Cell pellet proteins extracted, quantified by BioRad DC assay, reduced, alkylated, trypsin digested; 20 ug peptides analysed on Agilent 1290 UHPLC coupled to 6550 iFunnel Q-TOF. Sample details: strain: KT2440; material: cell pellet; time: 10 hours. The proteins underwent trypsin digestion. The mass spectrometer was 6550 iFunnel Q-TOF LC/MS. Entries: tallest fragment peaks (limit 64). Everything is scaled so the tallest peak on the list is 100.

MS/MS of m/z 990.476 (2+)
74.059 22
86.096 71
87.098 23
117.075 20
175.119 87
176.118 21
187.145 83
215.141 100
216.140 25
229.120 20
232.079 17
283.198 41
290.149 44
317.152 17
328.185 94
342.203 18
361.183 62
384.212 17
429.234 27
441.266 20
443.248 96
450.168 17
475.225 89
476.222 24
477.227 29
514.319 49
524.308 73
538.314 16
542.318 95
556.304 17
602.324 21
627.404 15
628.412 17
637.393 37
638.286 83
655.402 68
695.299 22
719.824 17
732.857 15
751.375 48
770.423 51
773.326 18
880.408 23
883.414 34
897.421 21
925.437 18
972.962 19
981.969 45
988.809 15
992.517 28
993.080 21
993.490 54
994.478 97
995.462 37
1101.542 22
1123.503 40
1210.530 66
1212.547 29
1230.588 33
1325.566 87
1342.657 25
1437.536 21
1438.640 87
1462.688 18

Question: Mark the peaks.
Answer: y1 +R = 175.119, y2 +D = 290.149, y3 +A = 361.183, y4 +N = 475.225, y5 +Y = 638.286, y6 +L = 751.375, y7 +E = 880.408, y9 +EN = 1123.503, y10 +S = 1210.530, y11 +D = 1325.566, y12 +L = 1438.640, y12^2 = 719.824, y15^2 +LDV = 883.414, b2 +TL = 215.141, b4 +LD = 443.248, b5 +V = 542.318, b6 +L = 655.402, b7 +D = 770.423, b12 = 1342.657, b5-H2O = 524.308, b6-H2O = 637.393, b11-NH3 = 1212.547, a1 = 74.059, a2 = 187.145, a5 = 514.319, a6 = 627.404, p-NH3^2 = 981.969, internal LD = 229.120, internal LDV = 328.185, internal LLD = 342.203, imm(L/I) = 86.096

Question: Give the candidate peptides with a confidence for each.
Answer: TLLDVLDSENELYNADR
Match probability: 99%
Alternatives: none close